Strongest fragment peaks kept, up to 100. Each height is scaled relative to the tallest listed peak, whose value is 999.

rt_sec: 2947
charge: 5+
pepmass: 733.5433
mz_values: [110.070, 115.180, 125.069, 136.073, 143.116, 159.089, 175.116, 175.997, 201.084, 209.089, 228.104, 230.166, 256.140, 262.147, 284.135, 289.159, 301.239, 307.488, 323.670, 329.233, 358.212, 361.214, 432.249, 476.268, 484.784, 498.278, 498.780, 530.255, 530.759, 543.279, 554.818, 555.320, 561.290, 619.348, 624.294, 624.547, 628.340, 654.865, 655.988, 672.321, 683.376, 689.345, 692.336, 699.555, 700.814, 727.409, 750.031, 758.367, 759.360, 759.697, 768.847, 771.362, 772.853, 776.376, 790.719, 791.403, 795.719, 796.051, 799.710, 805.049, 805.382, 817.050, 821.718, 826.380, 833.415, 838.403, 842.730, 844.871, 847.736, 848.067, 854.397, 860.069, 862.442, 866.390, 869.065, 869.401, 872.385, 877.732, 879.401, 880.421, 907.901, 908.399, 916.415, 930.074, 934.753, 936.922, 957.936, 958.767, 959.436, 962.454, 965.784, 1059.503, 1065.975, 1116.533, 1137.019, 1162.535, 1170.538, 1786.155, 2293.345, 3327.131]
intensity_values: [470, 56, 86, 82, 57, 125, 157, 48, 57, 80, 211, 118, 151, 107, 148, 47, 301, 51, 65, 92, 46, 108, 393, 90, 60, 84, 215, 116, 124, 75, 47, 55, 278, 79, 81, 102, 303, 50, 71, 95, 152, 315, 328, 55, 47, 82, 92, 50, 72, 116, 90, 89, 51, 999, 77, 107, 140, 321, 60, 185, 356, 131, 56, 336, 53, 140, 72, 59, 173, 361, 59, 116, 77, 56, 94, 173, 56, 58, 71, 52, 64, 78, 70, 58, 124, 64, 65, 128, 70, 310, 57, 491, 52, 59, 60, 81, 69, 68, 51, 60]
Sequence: [+229.1629]-VM[+15.9949]TDVAGNPEEERRAEFYHQPWSQEAVSR
Conf.: 99%
Mods: a TMT 6/10/11-plex tag on the N-terminus and oxidation on M2
Molecular formula: C155[13C]4H240N45[15N]O52S
Theoretical neutral mass: 3662.7375 Da
Matched intensity: 55%
Backbone bonds with an ion: 18 of 28
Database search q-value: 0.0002
Protein: SWI/SNF-related matrix-associated actin-dependent regulator of chromatin subfamily D member 3 (Smarcd3, Q6P9Z1)
Protein's organism: Mus musculus
Identified fragments:
ion	m/z
immonium H	110.070
immonium Y	136.073
immonium W	159.089
y1	175.116
internal AE	201.084
cleaved tag	230.166
internal PW-CO	256.140
y2	262.147
internal PW	284.135
a1	301.239
b1	329.233
y3	361.214
y4	432.249
b2	476.268
y9^2	530.255
y9^2+i	530.759
y5-H2O	543.279
y5	561.290
b4-CH4SO	628.340
y6-NH3	672.321
y6	689.345
b4	692.336
b5-CH4SO	727.409
y7-H2O	758.367
y18^3	759.360
y18^3+i	759.697
y7	776.376
b5	791.403
b19^3	826.380
b6	862.442
b20^3	869.065
b20^3+i	869.401
y21^3	877.732
y23^3	934.753
y8	962.454
y9	1059.503
b18^2	1170.538

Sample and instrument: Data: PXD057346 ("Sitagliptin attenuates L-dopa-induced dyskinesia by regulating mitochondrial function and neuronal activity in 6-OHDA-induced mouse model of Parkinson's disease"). The sample was sourced from Mus musculus. Sample details: run type: fraction series; material: striatum; mixed conditions: vehicle + L-dopa and sitagliptin + L-dopa; fraction: fraction 07. The proteins underwent trypsin digestion. Recorded with HCD fragmentation (instrument: Orbitrap Exploris 240).